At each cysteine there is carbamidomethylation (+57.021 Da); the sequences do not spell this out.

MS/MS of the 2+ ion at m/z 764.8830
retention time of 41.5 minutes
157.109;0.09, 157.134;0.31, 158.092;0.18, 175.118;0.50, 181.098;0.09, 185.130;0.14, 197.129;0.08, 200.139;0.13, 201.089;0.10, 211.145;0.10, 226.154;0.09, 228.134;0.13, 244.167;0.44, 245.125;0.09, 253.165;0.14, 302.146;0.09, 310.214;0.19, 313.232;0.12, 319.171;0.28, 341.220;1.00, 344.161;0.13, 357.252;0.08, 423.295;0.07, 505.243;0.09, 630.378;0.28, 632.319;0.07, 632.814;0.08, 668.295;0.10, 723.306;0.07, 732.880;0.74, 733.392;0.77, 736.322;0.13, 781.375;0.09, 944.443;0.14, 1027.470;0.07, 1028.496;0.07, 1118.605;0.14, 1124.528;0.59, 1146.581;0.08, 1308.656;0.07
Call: ALRPM(+15.99)YIYGEGSR
Confidence in the match: strong
Close rivals: ALRP(+15.99)MYIYGEGSR - very weak
Modified residues: oxidation on M5 | Formula: C67H105N19O20S | Calculated monoisotopic mass: 1527.7504 Da | Error: +0.7 ppm | Explained intensity: 44% | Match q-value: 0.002 | From protein: 3 beta-hydroxysteroid dehydrogenase/Delta 5-->4-isomerase type 1 (HSD3B1, P14060) | Position in protein: 184-196 | Organism: Homo sapiens | Measured neutral mass: 1527.751 Da | Peptide ends: one end was not made by the enzyme | Order not shown by the fragments: A1-L2, R3-M5, G9-E10, G11-S12
Interpreted peaks (first sequence):
157.109;0.09 (y1-H2O), 157.134;0.31 (a2), 158.092;0.18 (y1-NH3), 175.118;0.50 (y1), 181.098;0.09 (unassigned), 185.130;0.14 (b2), 197.129;0.08 (unassigned), 200.139;0.13 (unassigned), 201.089;0.10 (unassigned), 211.145;0.10 (unassigned), 226.154;0.09 (unassigned), 228.134;0.13 (unassigned), 244.167;0.44 (unassigned), 245.125;0.09 (y2-NH3), 253.165;0.14 (unassigned), 302.146;0.09 (y3-NH3), 310.214;0.19 (unassigned), 313.232;0.12 (a3), 319.171;0.28 (y3), 341.220;1.00 (unassigned), 344.161;0.13 (unassigned), 357.252;0.08 (unassigned), 423.295;0.07 (unassigned), 505.243;0.09 (y5), 630.378;0.28 (unassigned), 632.319;0.07 (unassigned), 632.814;0.08 (unassigned), 668.295;0.10 (y6), 723.306;0.07 (unassigned), 732.880;0.74 (p-CH4SO++), 733.392;0.77 (unassigned), 736.322;0.13 (unassigned), 781.375;0.09 (y7), 944.443;0.14 (y8), 1027.470;0.07 (unassigned), 1028.496;0.07 (unassigned), 1118.605;0.14 (unassigned), 1124.528;0.59 (y10-CH4SO), 1146.581;0.08 (unassigned), 1308.656;0.07 (unassigned)

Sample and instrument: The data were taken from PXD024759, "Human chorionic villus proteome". Sample organism: Homo sapiens. The sample: material: chorionic villus. The protease used was trypsin. The mass spectrometer used for acquisition was Q Exactive.